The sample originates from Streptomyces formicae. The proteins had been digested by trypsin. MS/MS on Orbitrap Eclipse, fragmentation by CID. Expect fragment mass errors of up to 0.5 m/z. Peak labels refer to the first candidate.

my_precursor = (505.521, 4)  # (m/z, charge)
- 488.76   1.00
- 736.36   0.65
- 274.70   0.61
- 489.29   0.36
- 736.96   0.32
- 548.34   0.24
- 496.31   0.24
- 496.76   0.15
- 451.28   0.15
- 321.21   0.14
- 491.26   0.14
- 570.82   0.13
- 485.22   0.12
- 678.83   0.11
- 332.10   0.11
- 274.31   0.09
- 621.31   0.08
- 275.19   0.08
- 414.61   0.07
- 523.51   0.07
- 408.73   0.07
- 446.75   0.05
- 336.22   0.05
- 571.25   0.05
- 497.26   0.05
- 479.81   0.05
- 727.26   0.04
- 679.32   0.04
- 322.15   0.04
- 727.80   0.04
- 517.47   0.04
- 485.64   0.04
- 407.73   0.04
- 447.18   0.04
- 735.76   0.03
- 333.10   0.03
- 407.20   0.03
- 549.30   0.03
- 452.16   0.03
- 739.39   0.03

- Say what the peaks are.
  y1 +K[TMTpro] (451.28), y2 +P (548.34), y2^2 (274.70), b6^2 (446.75), b8^2 +TF (570.82), b9^2 +T (621.31), b10^2 +D (678.83), b11^2 +D (736.36), b4^2 or y3^2 (332.10), y1 isotope (452.16), y2 isotope (549.30)

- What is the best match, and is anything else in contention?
  [TMTpro]-RGSGTETFTDDPK[TMTpro], near certain

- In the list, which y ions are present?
  y1 and y2.

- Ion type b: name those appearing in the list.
  b6, b8, b9, b10 and b11.